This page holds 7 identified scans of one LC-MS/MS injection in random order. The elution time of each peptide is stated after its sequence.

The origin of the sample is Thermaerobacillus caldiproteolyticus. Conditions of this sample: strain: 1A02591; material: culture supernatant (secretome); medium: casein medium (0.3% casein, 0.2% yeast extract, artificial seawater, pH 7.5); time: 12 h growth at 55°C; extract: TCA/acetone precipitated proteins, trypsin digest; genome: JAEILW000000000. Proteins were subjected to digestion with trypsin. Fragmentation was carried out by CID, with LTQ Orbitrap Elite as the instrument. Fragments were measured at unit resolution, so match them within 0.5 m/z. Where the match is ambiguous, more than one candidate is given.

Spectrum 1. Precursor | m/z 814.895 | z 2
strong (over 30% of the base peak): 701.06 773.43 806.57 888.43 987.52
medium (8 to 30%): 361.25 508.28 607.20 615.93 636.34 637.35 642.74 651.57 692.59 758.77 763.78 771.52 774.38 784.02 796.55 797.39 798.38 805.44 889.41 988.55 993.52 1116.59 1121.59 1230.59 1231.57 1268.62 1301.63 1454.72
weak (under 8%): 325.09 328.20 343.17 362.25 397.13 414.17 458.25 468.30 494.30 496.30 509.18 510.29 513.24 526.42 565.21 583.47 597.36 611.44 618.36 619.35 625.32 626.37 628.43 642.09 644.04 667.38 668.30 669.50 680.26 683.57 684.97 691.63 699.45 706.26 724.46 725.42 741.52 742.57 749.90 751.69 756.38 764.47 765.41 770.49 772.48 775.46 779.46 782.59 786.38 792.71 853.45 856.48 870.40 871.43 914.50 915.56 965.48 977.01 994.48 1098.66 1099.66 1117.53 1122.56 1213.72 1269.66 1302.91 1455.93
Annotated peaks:
* 361.25 = y(2) +WR
* 508.28 = y(3) +F
* 636.34 = y(4) +Q
* 773.43 = y(5) +H
* 888.43 = y(6) +D
* 987.52 = y(7) +V
* 494.30 = y(7)++
* 1116.59 = y(8) +E
* 1230.59 = y(9) +N
* 615.93 = y(9)++
* 1301.63 = y(10) +A
* 651.57 = y(10)++
* 701.06 = y(11)++ +V
* 328.20 = b(3) +LDV
* 513.24 = b(5) +AN
* 741.52 = b(7) +EV
* 856.48 = b(8) +D
* 993.52 = b(9) +H
* 1121.59 = b(10) +Q
* 1268.62 = b(11) +F
* 1454.72 = b(12) +W
* 618.36 = y(4)-H2O
* 619.35 = y(4)-NH3
* 756.38 = y(5)-NH3
* 870.40 = y(6)-H2O
* 496.30 = b(5)-NH3
* 625.32 = b(6)-NH3
* 724.46 = b(7)-NH3
* 965.48 = a(9)
* 362.25 = y(2) isotope
* 509.18 = y(3) isotope
* 626.37 = b(6)-NH3 isotope
* 637.35 = y(4) isotope
* 774.38 = y(5) isotope
* 889.41 = y(6) isotope
* 988.55 = y(7) isotope
* 994.48 = b(9) isotope
* 1117.53 = y(8) isotope
* 1122.56 = b(10) isotope
* 1231.57 = y(9) isotope
* 1269.66 = b(11) isotope
Match: LDVANEVDHQFWR
Match confidence: 99%
Recorded at 81.7 min

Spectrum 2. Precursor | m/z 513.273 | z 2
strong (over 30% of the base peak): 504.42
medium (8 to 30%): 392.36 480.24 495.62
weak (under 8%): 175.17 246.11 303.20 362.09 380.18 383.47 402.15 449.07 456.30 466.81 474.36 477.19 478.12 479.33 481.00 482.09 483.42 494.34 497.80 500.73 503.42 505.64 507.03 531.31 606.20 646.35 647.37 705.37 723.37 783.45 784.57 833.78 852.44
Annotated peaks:
* 175.17 = y(1) +R
* 303.20 = y(2) +K
* 402.15 = y(3) +V
* 531.31 = y(4) +E
* 646.35 = y(5) +D
* 783.45 = y(6) +H
* 392.36 = y(6)++
* 723.37 = b(6)
* 477.19 = b(4)-H2O
* 705.37 = b(6)-H2O
* 504.42 = precursor-H2O++
* 478.12 = b(4)-H2O isotope
* 647.37 = y(5) isotope
* 784.57 = y(6) isotope
Match: EIHDEVKR
Match confidence: 99%
Recorded at 16.5 min

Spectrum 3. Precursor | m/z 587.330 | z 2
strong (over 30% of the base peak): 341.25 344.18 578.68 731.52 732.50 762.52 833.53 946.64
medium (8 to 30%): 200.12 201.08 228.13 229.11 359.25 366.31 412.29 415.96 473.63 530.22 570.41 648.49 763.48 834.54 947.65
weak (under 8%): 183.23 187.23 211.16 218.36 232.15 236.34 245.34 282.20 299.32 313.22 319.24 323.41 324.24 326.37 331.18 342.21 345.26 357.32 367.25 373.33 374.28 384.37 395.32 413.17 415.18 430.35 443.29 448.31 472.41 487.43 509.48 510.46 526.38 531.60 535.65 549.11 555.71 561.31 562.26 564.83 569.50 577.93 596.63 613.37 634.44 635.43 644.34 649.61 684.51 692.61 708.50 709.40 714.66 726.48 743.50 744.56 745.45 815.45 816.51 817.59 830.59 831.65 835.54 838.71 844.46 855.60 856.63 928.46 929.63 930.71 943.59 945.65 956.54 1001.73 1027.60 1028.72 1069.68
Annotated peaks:
* 319.24 = y(3) +TAK
* 448.31 = y(4) +E
* 561.31 = y(5) +L
* 648.49 = y(6) +S
* 762.52 = y(7) +N
* 833.53 = y(8) +A
* 946.64 = y(9) +L
* 228.13 = b(2) +NL
* 341.25 = b(3) +L
* 412.29 = b(4) +A
* 526.38 = b(5) +N
* 613.37 = b(6) +S
* 726.48 = b(7) +L
* 855.60 = b(8) +E
* 430.35 = y(4)-H2O
* 815.45 = y(8)-H2O
* 816.51 = y(8)-NH3
* 929.63 = y(9)-NH3
* 211.16 = b(2)-NH3
* 323.41 = b(3)-H2O
* 324.24 = b(3)-NH3
* 395.32 = b(4)-NH3
* 709.40 = b(7)-NH3
* 313.22 = a(3)
* 384.37 = a(4)
* 200.12 = a(2) or y(2)-H2O
* 578.68 = precursor-H2O++
* 413.17 = b(4) isotope
* 562.26 = y(5) isotope
* 649.61 = y(6) isotope
* 763.48 = y(7) isotope
* 817.59 = y(8)-NH3 isotope
* 834.54 = y(8) isotope
* 856.63 = b(8) isotope
* 930.71 = y(9)-NH3 isotope
* 947.65 = y(9) isotope
Match: NLLANSLETAK
Match confidence: 99%
Recorded at 66.3 min

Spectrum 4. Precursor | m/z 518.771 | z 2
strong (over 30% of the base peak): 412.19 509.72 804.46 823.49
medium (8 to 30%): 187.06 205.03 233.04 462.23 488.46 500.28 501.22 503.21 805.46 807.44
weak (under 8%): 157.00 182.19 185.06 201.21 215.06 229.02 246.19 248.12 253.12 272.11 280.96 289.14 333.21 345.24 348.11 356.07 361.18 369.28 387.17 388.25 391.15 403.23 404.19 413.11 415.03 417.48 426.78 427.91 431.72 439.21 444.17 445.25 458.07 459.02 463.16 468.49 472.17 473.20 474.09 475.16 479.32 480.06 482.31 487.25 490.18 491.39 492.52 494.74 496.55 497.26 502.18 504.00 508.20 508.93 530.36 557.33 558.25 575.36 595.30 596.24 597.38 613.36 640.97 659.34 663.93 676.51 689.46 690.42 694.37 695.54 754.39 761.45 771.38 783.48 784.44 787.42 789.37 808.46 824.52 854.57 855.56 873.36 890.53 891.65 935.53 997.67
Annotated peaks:
* 248.12 = y(2) +TK
* 361.18 = y(3) +I
* 689.46 = y(6) +NIT
* 804.46 = y(7) +D
* 935.53 = y(8) +M
* 233.04 = b(2) +TM
* 348.11 = b(3) +D
* 789.37 = b(7)
* 215.06 = b(2)-H2O
* 205.03 = a(2)
* 462.23 = y(4) or b(4)
* 509.72 = precursor-H2O++
* 690.42 = y(6) isotope
* 805.46 = y(7) isotope
Match: TMDNITITK
Match confidence: 99%
Recorded at 49.4 min

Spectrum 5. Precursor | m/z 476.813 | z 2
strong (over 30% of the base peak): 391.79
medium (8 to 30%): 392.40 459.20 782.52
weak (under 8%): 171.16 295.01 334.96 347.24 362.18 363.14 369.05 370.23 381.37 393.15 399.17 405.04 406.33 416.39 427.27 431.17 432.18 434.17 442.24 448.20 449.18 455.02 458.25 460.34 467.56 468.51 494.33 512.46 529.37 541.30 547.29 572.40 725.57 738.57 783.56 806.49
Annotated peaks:
* 459.20 = y(4)
* 572.40 = y(5) +I
* 782.52 = y(7) +PI
* 391.79 = y(7)++
* 171.16 = b(2) +VA
* 442.24 = y(4)-NH3
* 363.14 = b(4)-H2O
* 460.34 = y(4) isotope
* 783.56 = y(7) isotope
Match: VAPIIQALK
Match confidence: 99%
Recorded at 78.5 min

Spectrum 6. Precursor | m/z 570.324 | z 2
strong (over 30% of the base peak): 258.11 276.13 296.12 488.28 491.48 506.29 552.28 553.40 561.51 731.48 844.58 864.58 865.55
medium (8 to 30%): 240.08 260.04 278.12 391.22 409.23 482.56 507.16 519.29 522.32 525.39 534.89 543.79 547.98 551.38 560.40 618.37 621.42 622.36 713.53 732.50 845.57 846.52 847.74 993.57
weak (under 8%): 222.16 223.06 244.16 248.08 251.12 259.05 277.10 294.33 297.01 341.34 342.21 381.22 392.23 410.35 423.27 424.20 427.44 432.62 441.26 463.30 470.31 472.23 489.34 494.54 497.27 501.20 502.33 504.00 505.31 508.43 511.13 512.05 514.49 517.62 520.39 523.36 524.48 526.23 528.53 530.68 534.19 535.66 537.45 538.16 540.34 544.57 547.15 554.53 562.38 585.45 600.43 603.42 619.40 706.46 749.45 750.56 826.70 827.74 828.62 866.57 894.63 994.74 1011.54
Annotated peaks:
* 276.13 = y(2) +EK
* 519.29 = y(4) +KD
* 618.37 = y(5) +V
* 731.48 = y(6) +L
* 844.58 = y(7) +I
* 491.48 = y(8)++ +H
* 534.89 = y(9)++ +S
* 296.12 = b(3) +ASH
* 409.23 = b(4) +I
* 522.32 = b(5) +L
* 621.42 = b(6) +V
* 749.45 = b(7) +K
* 864.58 = b(8) +D
* 993.57 = b(9) +E
* 600.43 = y(5)-H2O
* 713.53 = y(6)-H2O
* 278.12 = b(3)-H2O
* 603.42 = b(6)-H2O
* 846.52 = b(8)-H2O
* 381.22 = a(4)
* 391.22 = y(3) or b(4)-H2O
* 561.51 = precursor-H2O++
* 410.35 = b(4) isotope
* 520.39 = y(4) isotope
* 523.36 = b(5) isotope
* 619.40 = y(5) isotope
* 622.36 = b(6) isotope
* 750.56 = b(7) isotope
* 845.57 = y(7) isotope
* 865.55 = b(8) isotope
* 994.74 = b(9) isotope
Match: ASHILVKDEK
Match confidence: 99%
Recorded at 19.7 min

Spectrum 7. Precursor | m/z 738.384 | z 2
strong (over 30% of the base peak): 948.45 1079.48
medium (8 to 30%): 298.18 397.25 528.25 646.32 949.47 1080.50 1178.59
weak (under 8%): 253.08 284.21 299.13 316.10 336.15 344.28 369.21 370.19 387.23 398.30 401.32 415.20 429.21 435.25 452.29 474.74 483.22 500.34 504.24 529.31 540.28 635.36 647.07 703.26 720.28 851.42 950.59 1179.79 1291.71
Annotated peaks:
* 504.24 = y(4)
* 635.36 = y(5) +M
* 948.45 = y(8) +PDT
* 1079.48 = y(9) +M
* 540.28 = y(9)++
* 1178.59 = y(10) +V
* 646.32 = y(11)++ +L
* 298.18 = b(3) +AIL
* 397.25 = b(4) +V
* 528.25 = b(5) +M
* 369.21 = a(4)
* 500.34 = a(5)
* 398.30 = b(4) isotope
* 529.31 = b(5) isotope
* 949.47 = y(8) isotope
* 1080.50 = y(9) isotope
Match: AILVMPDTMSLER
Match confidence: 99%
Recorded at 86.1 min